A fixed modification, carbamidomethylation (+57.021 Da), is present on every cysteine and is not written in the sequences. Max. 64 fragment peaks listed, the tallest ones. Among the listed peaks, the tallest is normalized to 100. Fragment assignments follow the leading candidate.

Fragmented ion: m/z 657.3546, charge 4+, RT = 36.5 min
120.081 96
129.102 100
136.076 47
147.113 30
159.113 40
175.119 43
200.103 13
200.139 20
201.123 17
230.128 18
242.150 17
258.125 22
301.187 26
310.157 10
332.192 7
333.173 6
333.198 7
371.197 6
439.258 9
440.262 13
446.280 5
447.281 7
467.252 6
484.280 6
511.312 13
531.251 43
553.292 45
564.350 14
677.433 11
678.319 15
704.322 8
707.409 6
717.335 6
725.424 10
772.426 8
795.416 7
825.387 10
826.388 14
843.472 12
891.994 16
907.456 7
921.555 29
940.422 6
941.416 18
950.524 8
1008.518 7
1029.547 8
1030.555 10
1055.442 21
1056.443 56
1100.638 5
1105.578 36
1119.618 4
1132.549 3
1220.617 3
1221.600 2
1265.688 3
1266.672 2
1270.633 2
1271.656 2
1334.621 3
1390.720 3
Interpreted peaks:
147.113,y1+
1008.518,y8+
1105.578,y9+
553.292,y9++
1220.617,y10+
1390.720,y12+
795.416,y14++
242.150,b2+
371.197,b3+
484.280,b4+
725.424,b6+
129.102,y1-H2O+
1119.618,y20-H2O++
467.252,b4-NH3+
707.409,b6-H2O+
120.081,imm. F
Candidate peptides:
1. QLEILQLAQAQGLDPPTHHFELK - 90%
Molecular formula: C119H188N32O35 | Theoretical neutral mass: 2625.3915 Da | Error: -0.8 ppm | Cleavages seen: 10 of 22 | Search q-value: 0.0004 | Species: Homo sapiens | Neutral mass: 2625.389 Da

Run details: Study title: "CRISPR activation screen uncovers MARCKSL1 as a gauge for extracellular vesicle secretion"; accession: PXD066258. The sample comes from Homo sapiens. Proteins were cut into peptides with trypsin. Fragmentation was done with HCD.